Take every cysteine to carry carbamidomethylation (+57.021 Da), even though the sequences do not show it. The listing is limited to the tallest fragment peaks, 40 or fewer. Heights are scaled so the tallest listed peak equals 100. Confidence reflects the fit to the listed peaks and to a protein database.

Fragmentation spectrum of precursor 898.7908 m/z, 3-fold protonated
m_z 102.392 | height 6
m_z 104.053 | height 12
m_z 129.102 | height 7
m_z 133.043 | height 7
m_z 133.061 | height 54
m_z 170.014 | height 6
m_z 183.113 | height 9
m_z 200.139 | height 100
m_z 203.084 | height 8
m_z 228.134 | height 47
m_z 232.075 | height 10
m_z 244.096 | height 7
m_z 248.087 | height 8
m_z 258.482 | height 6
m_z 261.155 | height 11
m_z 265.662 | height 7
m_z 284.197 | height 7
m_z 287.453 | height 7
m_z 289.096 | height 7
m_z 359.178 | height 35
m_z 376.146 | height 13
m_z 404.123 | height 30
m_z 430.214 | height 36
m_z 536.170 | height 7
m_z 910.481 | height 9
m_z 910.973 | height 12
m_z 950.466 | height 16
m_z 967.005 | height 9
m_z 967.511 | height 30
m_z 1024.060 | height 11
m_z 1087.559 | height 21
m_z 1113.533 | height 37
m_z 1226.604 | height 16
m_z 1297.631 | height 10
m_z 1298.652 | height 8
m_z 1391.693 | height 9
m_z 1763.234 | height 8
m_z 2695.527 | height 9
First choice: NIMALSDGGKLYRTDLALILCAGDN (very likely, 90%)
Modifications: only the fixed ones; Theoretical neutral mass: 2693.3517 Da; Precursor error: -0.4 ppm; Matched intensity: 60%; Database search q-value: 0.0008; Protein: Calbindin (CALB1, P05937); Residues: 237-261; Organism: Homo sapiens; Residues whose order the peaks leave open: N1-I2, L5-A17, A22-G23
Assigned peaks:
immonium M: 104.053
immonium C(cam): 133.043
y(1): 133.061
a(2): 200.139
int MA: 203.084
b(2): 228.134
int CA: 232.075
y(2): 248.087
int CAG: 289.096
b(3): 359.178
y(4): 376.146
int CAGD: 404.123
b(4): 430.214
y(5): 536.170
b(17)++: 910.481
b(18)++: 967.005

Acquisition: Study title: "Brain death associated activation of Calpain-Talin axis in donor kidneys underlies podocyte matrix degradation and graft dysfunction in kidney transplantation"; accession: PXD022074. Taxonomy: Homo sapiens. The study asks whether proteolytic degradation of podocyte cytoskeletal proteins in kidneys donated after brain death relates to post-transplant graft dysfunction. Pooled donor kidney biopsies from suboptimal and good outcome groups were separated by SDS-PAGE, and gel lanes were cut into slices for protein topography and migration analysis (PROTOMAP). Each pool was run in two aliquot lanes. Recorded for this sample: run type: fraction series; material: kidney cortex biopsy, pooled; fraction: gel slice 18. Digest: trypsin. Spectra from Q Exactive HF.